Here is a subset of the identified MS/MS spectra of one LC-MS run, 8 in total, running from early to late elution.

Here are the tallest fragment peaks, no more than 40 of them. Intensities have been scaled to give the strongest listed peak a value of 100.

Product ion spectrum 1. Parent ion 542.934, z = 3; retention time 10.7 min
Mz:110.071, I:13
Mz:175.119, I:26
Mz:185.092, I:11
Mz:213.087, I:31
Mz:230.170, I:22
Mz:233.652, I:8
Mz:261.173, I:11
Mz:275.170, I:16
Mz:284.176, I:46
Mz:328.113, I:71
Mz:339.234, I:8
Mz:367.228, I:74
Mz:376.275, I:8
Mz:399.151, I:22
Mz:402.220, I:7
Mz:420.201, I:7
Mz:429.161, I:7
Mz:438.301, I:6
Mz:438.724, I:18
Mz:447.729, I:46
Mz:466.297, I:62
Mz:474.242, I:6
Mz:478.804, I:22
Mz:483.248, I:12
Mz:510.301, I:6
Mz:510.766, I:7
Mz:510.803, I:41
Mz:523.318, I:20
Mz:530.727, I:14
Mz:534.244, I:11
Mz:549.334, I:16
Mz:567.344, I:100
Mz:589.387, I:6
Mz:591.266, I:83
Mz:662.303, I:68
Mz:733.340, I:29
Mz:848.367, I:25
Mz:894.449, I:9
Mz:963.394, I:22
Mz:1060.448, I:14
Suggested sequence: [+229.1629]-HVTPDDAAGNNMR
Estimated confidence: 0.99
Other possibilities: none close
Molecular formula: C63[13C]4H108N21[15N]O23S | Monoisotopic mass: 1625.7783 Da | Intensity explained: 88% | Organism: Oceanidesulfovibrio marinus | Precursor neutral mass: 1625.780 Da
Marked peaks: 567.34 [b3] | 591.27 [y5] | 367.23 [b1] | 328.11 [internal-PDD] | 662.30 [y6] | 466.30 [b2] | 284.18 [b3++] | 447.73 [b6++] | 213.09 [internal-PD] | 733.34 [y7] | 175.12 [y1] | 848.37 [y8] | 230.17 [whole tag] | 963.39 [y9] | 399.15 [internal-PDDA] | 438.72 [b6-H2O++] | 275.17 [b3-H2O++] | 549.33 [b3-H2O] | 530.73 [y10++] | 1060.45 [y10] | 110.07 [imm. H] | 483.25 [b7++] | 185.09 [internal-PD-CO] | 534.24 [y4] | 894.45 [b6] | 339.23 [a1] | 233.65 [b2++] | 429.16 [internal-TPDD] | 420.20 [y3] | 438.30 [a2] | 474.24 [b7-H2O++]

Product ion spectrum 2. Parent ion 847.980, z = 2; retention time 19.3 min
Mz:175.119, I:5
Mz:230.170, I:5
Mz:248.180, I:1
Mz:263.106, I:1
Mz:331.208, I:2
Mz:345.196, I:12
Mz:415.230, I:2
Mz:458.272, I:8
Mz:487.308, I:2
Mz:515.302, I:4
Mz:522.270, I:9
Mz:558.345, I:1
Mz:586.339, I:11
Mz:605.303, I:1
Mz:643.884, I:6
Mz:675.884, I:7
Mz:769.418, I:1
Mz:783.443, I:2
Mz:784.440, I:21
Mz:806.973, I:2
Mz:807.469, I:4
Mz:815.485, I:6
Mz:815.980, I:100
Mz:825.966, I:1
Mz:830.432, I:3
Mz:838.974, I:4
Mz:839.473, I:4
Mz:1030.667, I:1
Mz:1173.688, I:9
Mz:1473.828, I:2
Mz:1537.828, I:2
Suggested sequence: [+229.1629]-DK[+229.1629]GVTVDTM[+15.9949]VR
Estimated confidence: 0.90
Other possibilities: none close
Molecular formula: C66[13C]8H129N17[15N]2O23S | Monoisotopic mass: 1693.9439 Da | Intensity explained: 71% | Organism: Oceanidesulfovibrio marinus | Precursor neutral mass: 1693.945 Da
Marked peaks: 815.98 [p-CH4SO++] | 345.20 [b1] | 522.27 [y4] | 1173.69 [b7] | 458.27 [y4-CH4SO] | 675.88 [y10++] | 643.88 [y10-CH4SO++] | 175.12 [y1] | 230.17 [whole tag] | 839.47 [p-NH3++] | 838.97 [p-H2O++]

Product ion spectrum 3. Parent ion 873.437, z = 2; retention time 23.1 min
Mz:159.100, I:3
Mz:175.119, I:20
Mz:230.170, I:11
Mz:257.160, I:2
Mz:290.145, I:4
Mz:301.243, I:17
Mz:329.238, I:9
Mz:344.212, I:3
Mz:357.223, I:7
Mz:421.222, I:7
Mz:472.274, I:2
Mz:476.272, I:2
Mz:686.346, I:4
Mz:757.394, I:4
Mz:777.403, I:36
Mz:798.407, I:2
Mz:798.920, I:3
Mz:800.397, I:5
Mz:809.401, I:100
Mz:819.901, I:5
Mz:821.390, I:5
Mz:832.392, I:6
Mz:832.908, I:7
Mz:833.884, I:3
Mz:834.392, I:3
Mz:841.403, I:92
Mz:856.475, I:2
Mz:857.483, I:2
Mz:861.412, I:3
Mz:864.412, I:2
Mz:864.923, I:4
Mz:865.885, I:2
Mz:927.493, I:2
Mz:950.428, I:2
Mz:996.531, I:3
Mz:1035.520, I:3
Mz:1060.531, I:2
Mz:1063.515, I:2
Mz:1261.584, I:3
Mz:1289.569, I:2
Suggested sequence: [+229.1629]-NQM[+15.9949]AELQPIGEDR
Estimated confidence: 0.90
Other possibilities: none close
Molecular formula: C69[13C]4H121N20[15N]O26S | Monoisotopic mass: 1744.8617 Da | Intensity explained: 14% | Organism: Oceanidesulfovibrio marinus | Precursor neutral mass: 1744.859 Da
Marked peaks: 175.12 [y1] | 230.17 [whole tag] | 686.35 [y6] | 864.92 [p-NH3++] | 290.15 [y2] | 996.53 [b7-CH4SO] | 344.21 [b1] | 1060.53 [b7] | 927.49 [y8] | 472.27 [b2]

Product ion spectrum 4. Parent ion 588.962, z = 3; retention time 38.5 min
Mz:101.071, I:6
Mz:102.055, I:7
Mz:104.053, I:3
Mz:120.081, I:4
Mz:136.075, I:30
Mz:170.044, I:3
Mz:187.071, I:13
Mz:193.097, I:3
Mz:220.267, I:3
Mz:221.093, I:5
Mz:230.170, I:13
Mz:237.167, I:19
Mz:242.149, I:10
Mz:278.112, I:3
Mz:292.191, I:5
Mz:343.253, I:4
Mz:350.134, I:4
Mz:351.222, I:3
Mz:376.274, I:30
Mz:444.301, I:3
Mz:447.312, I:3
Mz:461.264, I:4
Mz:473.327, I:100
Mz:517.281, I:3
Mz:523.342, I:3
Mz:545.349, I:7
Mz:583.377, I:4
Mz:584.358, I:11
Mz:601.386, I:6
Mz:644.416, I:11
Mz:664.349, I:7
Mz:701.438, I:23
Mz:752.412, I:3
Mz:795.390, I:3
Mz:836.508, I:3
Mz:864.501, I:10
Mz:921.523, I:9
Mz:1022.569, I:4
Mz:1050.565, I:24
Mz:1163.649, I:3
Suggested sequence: [+229.1629]-GTEFMAM[+15.9949]DNFK[+229.1629]
Estimated confidence: 0.85
Other possibilities: none close
Molecular formula: C72[13C]8H123N15[15N]2O23S2 | Monoisotopic mass: 1763.8628 Da | Intensity explained: 18% | Organism: Oceanidesulfovibrio marinus | Precursor neutral mass: 1763.864 Da
Marked peaks: 376.27 [y1] | 230.17 [whole tag] | 102.06 [imm. E] | 664.35 [b4] | 120.08 [imm. F] | 517.28 [b3] | 104.05 [imm. M] | 795.39 [b5] | 523.34 [y2] | 752.41 [y4]
Probably mixed in: [+229.1629]-LTTVGYGELQPK[+229.1629] (3+, m/z 588.68): 444.30 [b2] | 473.33 [y2] | 545.35 [b3] | 601.39 [y3] | 644.42 [b4] | 701.44 [b5] | 864.50 [b6] | 921.52 [b7] | 1050.57 [b8] | 1163.65 [b9]

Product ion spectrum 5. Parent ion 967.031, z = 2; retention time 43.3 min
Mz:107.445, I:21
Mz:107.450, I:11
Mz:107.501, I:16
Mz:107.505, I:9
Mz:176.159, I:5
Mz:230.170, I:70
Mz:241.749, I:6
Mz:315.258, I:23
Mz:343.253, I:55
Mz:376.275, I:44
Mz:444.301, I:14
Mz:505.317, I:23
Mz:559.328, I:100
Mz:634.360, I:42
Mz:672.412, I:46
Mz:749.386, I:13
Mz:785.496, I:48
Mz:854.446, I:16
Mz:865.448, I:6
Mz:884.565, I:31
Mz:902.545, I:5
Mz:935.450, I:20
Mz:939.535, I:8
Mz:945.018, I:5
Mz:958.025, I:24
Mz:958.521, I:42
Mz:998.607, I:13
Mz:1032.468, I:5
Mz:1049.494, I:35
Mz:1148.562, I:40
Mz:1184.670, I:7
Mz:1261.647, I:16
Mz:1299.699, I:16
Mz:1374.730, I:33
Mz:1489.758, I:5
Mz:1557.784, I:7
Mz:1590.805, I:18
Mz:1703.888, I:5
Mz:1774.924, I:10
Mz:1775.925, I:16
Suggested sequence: [+229.1629]-ITDLIVNGEDEEK[+229.1629]
Estimated confidence: 0.99
Other possibilities: none close
Molecular formula: C78[13C]8H143N17[15N]2O30 | Monoisotopic mass: 1932.0457 Da | Intensity explained: 85% | Organism: Oceanidesulfovibrio marinus | Precursor neutral mass: 1932.047 Da
Marked peaks: 559.33 [b3] | 230.17 [whole tag] | 343.25 [b1] | 785.50 [b5] | 672.41 [b4] | 376.28 [y1] | 958.52 [p-NH3++] | 634.36 [y3] | 1148.56 [y8] | 1049.49 [y7] | 1374.73 [y10] | 884.57 [b6] | 958.03 [p-H2O++] | 505.32 [y2] | 315.26 [a1] | 935.45 [y6] | 1590.81 [y12] | 1261.65 [y9] | 1299.70 [b10] | 444.30 [b2] | 998.61 [b7] | 749.39 [y4] | 1557.78 [b12] | 1184.67 [b9] | 1489.76 [y11] | 1032.47 [y7-NH3]

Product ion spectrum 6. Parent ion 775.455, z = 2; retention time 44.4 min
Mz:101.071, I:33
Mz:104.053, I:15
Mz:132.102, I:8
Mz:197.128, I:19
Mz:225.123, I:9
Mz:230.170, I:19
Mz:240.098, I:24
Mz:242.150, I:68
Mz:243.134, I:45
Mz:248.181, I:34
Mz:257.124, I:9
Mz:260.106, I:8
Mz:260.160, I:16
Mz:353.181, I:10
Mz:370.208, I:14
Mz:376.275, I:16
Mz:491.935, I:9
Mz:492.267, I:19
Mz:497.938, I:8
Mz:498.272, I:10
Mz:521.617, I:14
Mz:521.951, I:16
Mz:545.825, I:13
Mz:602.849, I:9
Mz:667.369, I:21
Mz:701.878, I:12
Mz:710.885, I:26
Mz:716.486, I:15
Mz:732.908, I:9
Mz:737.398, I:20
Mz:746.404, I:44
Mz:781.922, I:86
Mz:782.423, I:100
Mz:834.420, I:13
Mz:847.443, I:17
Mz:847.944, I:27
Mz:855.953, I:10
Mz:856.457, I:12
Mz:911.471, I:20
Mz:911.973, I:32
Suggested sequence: [+229.1629]-FDVQDGLGIK[+229.1629]
Estimated confidence: 0.90
Other possibilities: none close
Molecular formula: C65[13C]8H118N14[15N]2O20 | Monoisotopic mass: 1548.8917 Da | Intensity explained: 13% | Precursor neutral mass: 1548.895 Da
Marked peaks: 101.07 [imm. Q] | 492.27 [b2] | 230.17 [whole tag] | 376.28 [y1] | 716.49 [y5] | 834.42 [b5]

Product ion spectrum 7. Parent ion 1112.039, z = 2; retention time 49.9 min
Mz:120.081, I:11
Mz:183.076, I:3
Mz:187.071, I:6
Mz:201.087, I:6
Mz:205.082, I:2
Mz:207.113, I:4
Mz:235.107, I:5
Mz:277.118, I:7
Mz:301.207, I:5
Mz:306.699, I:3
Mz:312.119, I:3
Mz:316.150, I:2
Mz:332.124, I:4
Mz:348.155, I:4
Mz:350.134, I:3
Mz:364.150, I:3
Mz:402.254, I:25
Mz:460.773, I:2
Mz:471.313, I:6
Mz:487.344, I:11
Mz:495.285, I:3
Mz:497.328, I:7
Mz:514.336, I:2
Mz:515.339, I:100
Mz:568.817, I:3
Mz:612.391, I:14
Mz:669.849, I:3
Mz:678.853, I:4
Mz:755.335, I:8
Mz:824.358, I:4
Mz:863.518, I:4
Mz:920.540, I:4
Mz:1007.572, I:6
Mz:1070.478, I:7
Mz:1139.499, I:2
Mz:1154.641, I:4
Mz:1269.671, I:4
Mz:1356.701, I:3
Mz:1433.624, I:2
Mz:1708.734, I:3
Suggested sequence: [+229.1629]-ATLPPPGGSFDSLDSFEAEG
Estimated confidence: 0.99
Other possibilities: none close
Molecular formula: C96[13C]4H148N21[15N]O35 | Monoisotopic mass: 2222.0582 Da | Intensity explained: 83% | Precursor neutral mass: 2222.063 Da
Marked peaks: 515.34 [b3] | 402.25 [b2] | 612.39 [b4] | 487.34 [a3] | 120.08 [imm. F] | 497.33 [b3-H2O] | 277.12 [internal-FE] | 201.09 [internal-EA] | 187.07 [y2-H2O] | 1007.57 [b9] | 301.21 [b1] | 235.11 [internal-SF] | 332.12 [internal-SFD-H2O] | 920.54 [b8] | 1154.64 [b10] | 207.11 [internal-SF-CO] | 863.52 [b7] | 1269.67 [b11] | 348.16 [internal-FEA] | 183.08 [internal-EA-H2O] | 364.15 [internal-SFE] | 1356.70 [b12] | 350.13 [internal-SFD] | 1708.73 [y17] | 316.15 [internal-DSL] | 205.08 [y2]

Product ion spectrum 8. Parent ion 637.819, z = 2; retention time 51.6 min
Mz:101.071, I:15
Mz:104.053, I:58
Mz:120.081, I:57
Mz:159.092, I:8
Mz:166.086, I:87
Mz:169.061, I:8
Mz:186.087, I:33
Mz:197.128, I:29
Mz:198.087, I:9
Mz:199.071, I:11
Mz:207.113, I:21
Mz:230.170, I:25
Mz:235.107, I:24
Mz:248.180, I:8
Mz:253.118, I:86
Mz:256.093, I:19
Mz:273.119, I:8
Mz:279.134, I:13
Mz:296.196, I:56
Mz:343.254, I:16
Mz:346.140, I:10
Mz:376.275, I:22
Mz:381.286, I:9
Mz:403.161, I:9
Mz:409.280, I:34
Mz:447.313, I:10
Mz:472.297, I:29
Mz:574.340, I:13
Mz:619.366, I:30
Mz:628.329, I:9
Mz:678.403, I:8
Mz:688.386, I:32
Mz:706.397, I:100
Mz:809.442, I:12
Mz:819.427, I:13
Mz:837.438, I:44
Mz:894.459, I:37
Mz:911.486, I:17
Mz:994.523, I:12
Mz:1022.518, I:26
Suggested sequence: [+229.1629]-LEFSMGQSF
Estimated confidence: 0.99
Other possibilities: none close
Molecular formula: C55[13C]4H88N11[15N]O17S | Monoisotopic mass: 1273.6216 Da | Intensity explained: 71% | Organism: Oceanidesulfovibrio marinus | Precursor neutral mass: 1273.623 Da
Marked peaks: 706.40 [b4] | 166.09 [y1] | 253.12 [y2] | 104.05 [imm. M] | 120.08 [imm. F] | 837.44 [b5] | 894.46 [b6] | 186.09 [internal-GQ] | 688.39 [b4-H2O] | 619.37 [b3] | 472.30 [b2] | 1022.52 [b7] | 230.17 [whole tag] | 235.11 [y2-H2O] | 343.25 [b1] | 101.07 [imm. Q] | 819.43 [b5-H2O] | 809.44 [a5] | 994.52 [a7] | 678.40 [a4] | 273.12 [internal-GQS]

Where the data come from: Sample organism: Oceanidesulfovibrio marinus. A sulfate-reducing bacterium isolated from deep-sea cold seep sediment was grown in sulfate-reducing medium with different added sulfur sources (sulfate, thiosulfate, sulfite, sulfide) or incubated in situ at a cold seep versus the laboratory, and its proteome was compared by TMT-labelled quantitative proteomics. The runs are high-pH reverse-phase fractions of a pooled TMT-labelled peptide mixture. Conditions of this sample: run type: fraction series; strain: CS1; material: cells. Enzymatic digestion was performed using trypsin. The instrument was Q Exactive Plus, and the fragmentation method was HCD.